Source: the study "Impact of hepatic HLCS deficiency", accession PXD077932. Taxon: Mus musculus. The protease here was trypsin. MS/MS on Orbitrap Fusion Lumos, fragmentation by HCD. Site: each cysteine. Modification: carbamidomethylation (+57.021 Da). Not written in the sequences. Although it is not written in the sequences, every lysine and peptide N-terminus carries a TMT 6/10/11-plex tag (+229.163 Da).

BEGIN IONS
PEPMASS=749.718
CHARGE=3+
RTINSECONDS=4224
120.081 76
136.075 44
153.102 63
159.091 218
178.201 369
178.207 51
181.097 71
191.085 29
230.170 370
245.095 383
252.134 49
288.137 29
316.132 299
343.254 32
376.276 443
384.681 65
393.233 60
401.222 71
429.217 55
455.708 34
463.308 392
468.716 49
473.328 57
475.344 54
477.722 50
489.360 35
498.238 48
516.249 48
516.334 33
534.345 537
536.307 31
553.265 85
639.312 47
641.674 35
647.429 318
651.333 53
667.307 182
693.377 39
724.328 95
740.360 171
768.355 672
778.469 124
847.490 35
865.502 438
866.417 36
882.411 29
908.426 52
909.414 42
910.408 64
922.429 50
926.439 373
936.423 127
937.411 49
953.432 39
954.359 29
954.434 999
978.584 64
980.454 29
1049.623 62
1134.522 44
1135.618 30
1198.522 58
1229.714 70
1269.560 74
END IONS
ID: YCNTWPM[Oxidation]AISMLASK
Confidence: 99%
Not ruled out: none in contention
Modifications: oxidation on M7 | Chemical formula: C94[13C]8H161N21[15N]2O27S3 | Monoisotopic mass: 2246.1303 Da | Intensity explained: 79% | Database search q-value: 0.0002 | Protein match: Sorbitol dehydrogenase (Sord, Q64442) | Protein positions: 300-314 | Taxon: Mus musculus | Neutral mass: 2246.132 Da | Stretches of unproven order: P6-M7
Ion assignments: {"b(5)": 954.434, "b(4)": 768.355, "y(3)": 534.345, "y(1)": 376.276, "y(6)": 865.502, "y(2)": 463.308, "PM[Oxidation] internal": 245.095, "a(5)": 926.439, "intact tag": 230.170, "y(4)": 647.429, "PM[Oxidation]A internal": 316.132, "W immonium": 159.091, "b(3)": 667.307, "a(4)": 740.360, "b(5)-H2O": 936.423, "y(5)": 778.469, "b(2)": 553.265, "b(8)": 1269.560, "y(10)-CH4SO": 1229.714, "y(7)": 978.584, "y(8)": 1049.623, "b(1)": 393.233, "b(7)": 1198.522, "PM[Oxidation]AI internal": 429.217, "b(5)-NH3": 937.411, "PM[Oxidation]AIS internal": 516.249, "a(3)": 639.312, "Y immonium": 136.075, "b(7)-CH4SO": 1134.522, "y(6)-H2O": 847.490, "y(3)-H2O": 516.334, "TW internal": 288.137}